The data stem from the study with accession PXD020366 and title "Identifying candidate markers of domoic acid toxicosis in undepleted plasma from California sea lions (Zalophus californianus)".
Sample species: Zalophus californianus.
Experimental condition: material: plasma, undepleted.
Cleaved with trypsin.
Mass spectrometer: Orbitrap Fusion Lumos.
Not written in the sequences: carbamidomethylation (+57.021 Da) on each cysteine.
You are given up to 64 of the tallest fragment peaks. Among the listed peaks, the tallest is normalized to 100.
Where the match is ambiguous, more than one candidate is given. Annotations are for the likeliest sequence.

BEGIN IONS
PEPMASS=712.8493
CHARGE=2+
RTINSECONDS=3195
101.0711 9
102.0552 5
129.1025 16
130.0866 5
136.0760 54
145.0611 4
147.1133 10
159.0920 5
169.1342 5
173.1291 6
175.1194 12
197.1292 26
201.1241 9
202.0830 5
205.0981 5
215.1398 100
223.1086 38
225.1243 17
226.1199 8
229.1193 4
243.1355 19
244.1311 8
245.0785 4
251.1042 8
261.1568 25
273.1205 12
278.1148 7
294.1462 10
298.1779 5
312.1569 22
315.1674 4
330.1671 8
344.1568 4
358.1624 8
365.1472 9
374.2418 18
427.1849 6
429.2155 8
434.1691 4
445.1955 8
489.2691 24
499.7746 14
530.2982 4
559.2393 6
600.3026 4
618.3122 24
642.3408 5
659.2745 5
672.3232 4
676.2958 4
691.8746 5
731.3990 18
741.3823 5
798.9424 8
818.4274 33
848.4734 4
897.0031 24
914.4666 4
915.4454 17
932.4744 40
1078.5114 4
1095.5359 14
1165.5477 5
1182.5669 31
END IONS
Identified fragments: 102.0552 is a1, 129.1025 is y1-H2O, 130.0866 is y1-NH3, 136.0760 is immonium Y, 147.1133 is y1, 173.1291 is internal-LS-CO, 201.1241 is internal-LS, 202.0830 is internal-NS, 215.1398 is a2, 223.1086 is internal-SY-CO, 225.1243 is b2-H2O, 229.1193 is internal-DL, 243.1355 is b2, 244.1311 is y2-NH3, 245.0785 is internal-ED, 251.1042 is internal-SY, 261.1568 is y2, 278.1148 is internal-YN, 312.1569 is b3-H2O, 315.1674 is internal-NSL, 330.1671 is b3, 358.1624 is internal-LED, 365.1472 is internal-SYN, 374.2418 is y3, 445.1955 is internal-SLED, 489.2691 is y4, 600.3026 is y5-H2O, 618.3122 is y5, 676.2958 is b6-H2O, 731.3990 is y6, 818.4274 is y7, 914.4666 is y8-H2O, 915.4454 is y8-NH3, 932.4744 is y8, 1078.5114 is y9-NH3, 1095.5359 is y9, 1165.5477 is y10-NH3, 1182.5669 is y10
Suggested sequence: ELSYNSLEDLNK
Match confidence: almost certain
Also possible: none
Mods: none; Precursor error: +0.7 ppm; Intensity explained: 76%; Observed mass: 1423.684 Da; Residues whose order the peaks leave open: E1-L2